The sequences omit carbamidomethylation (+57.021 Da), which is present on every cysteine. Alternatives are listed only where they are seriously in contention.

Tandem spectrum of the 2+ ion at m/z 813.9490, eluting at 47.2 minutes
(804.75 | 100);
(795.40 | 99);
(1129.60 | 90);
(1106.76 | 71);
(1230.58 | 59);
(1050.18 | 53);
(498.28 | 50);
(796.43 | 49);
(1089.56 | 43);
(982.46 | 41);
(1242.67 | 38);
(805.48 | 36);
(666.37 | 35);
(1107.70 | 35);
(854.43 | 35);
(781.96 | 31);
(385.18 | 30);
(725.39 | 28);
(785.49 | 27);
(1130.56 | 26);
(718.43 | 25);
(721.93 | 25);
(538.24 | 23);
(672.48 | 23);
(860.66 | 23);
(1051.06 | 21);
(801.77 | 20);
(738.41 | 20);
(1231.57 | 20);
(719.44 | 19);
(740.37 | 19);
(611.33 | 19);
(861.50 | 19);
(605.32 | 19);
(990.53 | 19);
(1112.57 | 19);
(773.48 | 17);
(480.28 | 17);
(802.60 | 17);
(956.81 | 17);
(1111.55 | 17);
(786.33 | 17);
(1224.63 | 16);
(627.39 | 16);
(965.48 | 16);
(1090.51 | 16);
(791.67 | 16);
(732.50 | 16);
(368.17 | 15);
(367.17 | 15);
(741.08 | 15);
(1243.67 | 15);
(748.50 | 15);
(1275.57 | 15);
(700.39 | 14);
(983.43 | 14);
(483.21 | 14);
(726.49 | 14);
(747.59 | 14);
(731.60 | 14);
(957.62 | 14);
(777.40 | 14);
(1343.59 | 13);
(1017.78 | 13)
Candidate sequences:
- LAVLTFQENLIQTH	near certain
PTMs: none | Formula: C74H119N19O22 | Intensity explained: 45% | Cleavages seen: 9 of 13 | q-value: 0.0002 | Neutral mass: 1625.883 Da | Peptide ends: one end was not made by the enzyme
Matched peaks:
(804.75 | 100) precursor-H2O^2;
(795.40 | 99) unknown;
(1129.60 | 90) y9;
(1106.76 | 71) unknown;
(1230.58 | 59) y10;
(1050.18 | 53) unknown;
(498.28 | 50) y4 or b5;
(796.43 | 49) unknown;
(1089.56 | 43) unknown;
(982.46 | 41) y8;
(1242.67 | 38) b11;
(805.48 | 36) unknown;
(666.37 | 35) unknown;
(1107.70 | 35) unknown;
(854.43 | 35) y7;
(781.96 | 31) unknown;
(385.18 | 30) y3;
(725.39 | 28) y6;
(785.49 | 27) unknown;
(1130.56 | 26) y9 M+1;
(718.43 | 25) unknown;
(721.93 | 25) y12^2;
(538.24 | 23) unknown;
(672.48 | 23) y11^2;
(860.66 | 23) unknown;
(1051.06 | 21) unknown;
(801.77 | 20) unknown;
(738.41 | 20) unknown;
(1231.57 | 20) y10 M+1;
(719.44 | 19) unknown;
(740.37 | 19) unknown;
(611.33 | 19) y5;
(861.50 | 19) unknown;
(605.32 | 19) unknown;
(990.53 | 19) unknown;
(1112.57 | 19) b10-NH3 or y9-NH3;
(773.48 | 17) b7;
(480.28 | 17) b5-H2O or y4-H2O;
(802.60 | 17) unknown;
(956.81 | 17) unknown;
(1111.55 | 17) b10-H2O or y9-H2O;
(786.33 | 17) unknown;
(1224.63 | 16) b11-H2O;
(627.39 | 16) b6-H2O;
(965.48 | 16) y8-NH3;
(1090.51 | 16) unknown;
(791.67 | 16) unknown;
(732.50 | 16) unknown;
(368.17 | 15) y3-NH3;
(367.17 | 15) y3-H2O;
(741.08 | 15) unknown;
(1243.67 | 15) b11 M+1;
(748.50 | 15) unknown;
(1275.57 | 15) unknown;
(700.39 | 14) unknown;
(983.43 | 14) y8 M+1;
(483.21 | 14) unknown;
(726.49 | 14) y6 M+1;
(747.59 | 14) unknown;
(731.60 | 14) unknown;
(957.62 | 14) unknown;
(777.40 | 14) unknown;
(1343.59 | 13) y11;
(1017.78 | 13) unknown

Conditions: Experimental condition: run type: standard; material: synthetic tryptic peptide pool. Which instrument and fragmentation? Orbitrap Fusion ETD and CID. Fragment m/z values are accurate only to about 0.5. No biological sample was used; the peptides were synthesised.